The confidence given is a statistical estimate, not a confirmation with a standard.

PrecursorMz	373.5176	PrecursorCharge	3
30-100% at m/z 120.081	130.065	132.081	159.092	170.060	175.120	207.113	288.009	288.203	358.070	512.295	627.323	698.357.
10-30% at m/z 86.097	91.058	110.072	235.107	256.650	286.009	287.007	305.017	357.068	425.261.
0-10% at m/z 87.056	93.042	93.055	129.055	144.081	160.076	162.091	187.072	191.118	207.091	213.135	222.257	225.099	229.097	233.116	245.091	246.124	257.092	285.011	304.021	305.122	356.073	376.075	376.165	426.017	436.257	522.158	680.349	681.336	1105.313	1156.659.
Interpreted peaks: y1 +R at 175.120 | y2 +I at 288.203 | y3 +H at 425.261 | y3²⁺ at 213.135 | y4 +S at 512.295 | y4²⁺ at 256.650 | y5 +D at 627.323 | y6 +A at 698.357 | y6-H2O at 680.349 | y6-NH3 at 681.336 | a2 at 246.124 | int(AD) at 187.072 | int(SF-CO) at 207.113 | int(SH) at 225.099 | int(SF) at 235.107 | immonium L/I at 86.097 | immonium H at 110.072 | immonium F at 120.081 | immonium W at 159.092
First choice: WSFADSHIR
Posterior probability: 99%
PTMs: none
Molecular formula: C51H71N15O14
Error: +0.4 ppm
Backbone bonds with an ion: 6 of 8

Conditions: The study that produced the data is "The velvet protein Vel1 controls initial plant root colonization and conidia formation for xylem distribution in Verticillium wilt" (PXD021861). Species: Verticillium dahliae JR2. Peptides were produced with trypsin as the protease. The measurements were made on Q Exactive HF. Multiply charged fragments may be listed at their singly charged m/z, since the data were charge-deconvoluted.